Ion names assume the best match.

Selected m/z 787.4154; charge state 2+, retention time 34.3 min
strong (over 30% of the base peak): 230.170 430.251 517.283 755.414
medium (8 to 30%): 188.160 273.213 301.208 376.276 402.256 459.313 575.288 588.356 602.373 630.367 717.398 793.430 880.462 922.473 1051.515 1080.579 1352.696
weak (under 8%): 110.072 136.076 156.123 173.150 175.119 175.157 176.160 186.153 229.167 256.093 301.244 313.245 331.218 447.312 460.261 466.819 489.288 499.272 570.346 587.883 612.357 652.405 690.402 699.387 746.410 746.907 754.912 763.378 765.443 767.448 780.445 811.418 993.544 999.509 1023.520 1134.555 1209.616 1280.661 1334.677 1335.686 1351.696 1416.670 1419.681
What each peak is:
ion	m/z
y1	376.28
b1	301.21
b2	430.25
b3	517.28
b4	630.37
b5	793.43
b6	922.47
b7	1051.52
y2-CH4SO	459.31
y3-CH4SO	588.36
y4-CH4SO	717.40
y5-CH4SO	880.46
y6-CH4SO	993.54
y7-CH4SO	1080.58
y8-CH4SO	1209.62
b3-H2O	499.27
b4-H2O	612.36
b8-CH4SO	1134.56
a1	273.21
a2	402.26
a3	489.29
a4	602.37
a7	1023.52
p-CH4SO++	755.41
immonium Y	136.08
whole tag	230.17
Likeliest peptide: (tmt)-AESIYEEM(ox)K(tmt)
Estimated confidence: 0.99
Could also be: -
Mods: a TMT 6/10/11-plex tag on the N-terminus, oxidation on M8 and a TMT 6/10/11-plex tag on K9; Molecular formula: C63[13C]8H114N12[15N]2O23S; Monoisotopic mass: 1572.8111 Da; Precursor error: +3.3 ppm; Matched intensity: 76%; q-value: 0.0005; Taxon: Mus musculus; Order not shown by the fragments: none

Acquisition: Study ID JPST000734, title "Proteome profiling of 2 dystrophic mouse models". The sample material stems from Mus musculus. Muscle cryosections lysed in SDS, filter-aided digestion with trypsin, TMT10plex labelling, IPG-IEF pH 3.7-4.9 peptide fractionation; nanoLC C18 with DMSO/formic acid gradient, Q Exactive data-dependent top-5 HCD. The digestion used trypsin. Fragment spectra were generated by HCD and measured on Q Exactive.